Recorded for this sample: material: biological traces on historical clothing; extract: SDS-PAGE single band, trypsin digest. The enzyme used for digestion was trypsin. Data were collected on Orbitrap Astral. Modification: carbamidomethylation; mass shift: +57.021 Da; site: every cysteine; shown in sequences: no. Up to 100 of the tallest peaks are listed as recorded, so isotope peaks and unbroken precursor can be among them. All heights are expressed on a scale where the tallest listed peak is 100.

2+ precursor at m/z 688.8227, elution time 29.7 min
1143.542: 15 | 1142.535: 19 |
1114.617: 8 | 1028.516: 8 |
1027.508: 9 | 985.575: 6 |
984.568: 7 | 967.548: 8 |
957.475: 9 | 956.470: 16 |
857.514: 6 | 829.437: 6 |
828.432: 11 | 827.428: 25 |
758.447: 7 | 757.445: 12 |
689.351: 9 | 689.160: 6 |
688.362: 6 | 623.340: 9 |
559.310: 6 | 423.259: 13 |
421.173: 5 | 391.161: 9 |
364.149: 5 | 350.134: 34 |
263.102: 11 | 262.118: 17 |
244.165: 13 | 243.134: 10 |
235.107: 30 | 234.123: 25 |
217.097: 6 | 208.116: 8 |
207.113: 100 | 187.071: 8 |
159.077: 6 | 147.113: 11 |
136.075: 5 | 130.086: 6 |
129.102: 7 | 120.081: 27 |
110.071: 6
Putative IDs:
* SFDAEGFAEYLK (very strong)
Mods: none
Elemental formula: C64H89N13O21
Precursor error: +0.9 ppm
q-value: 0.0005
Neutral mass: 1375.631 Da
Peak labels: 147.113 = y1+; 423.259 = y3+; 623.340 = y5+; 827.428 = y7+; 956.470 = y8+; 1027.508 = y9+; 1142.535 = y10+; 235.107 = b2+; 350.134 = b3+; 421.173 = b4+; 129.102 = y1-H2O+; 130.086 = y1-NH3+; 217.097 = b2-H2O+; 207.113 = a2+; 159.077 = int. DA-CO; 187.071 = int. DA; 263.102 = int. FD; 364.149 = int. AEY; 120.081 = imm F; 136.075 = imm Y; 208.116 = a2+ M+1; 828.432 = y7+ M+1; 829.437 = y7+ M+2; 957.475 = y8+ M+1; 1028.516 = y9+ M+1; 1143.542 = y10+ M+1
Another precursor seems to contribute: NFEQVVVDLSPK, charge 2, m/z 687.87; its peaks: 244.165 = y2+; 262.118 = b2+; 391.161 = b3+; 559.310 = y5+; 757.445 = y7+; 984.568 = y9+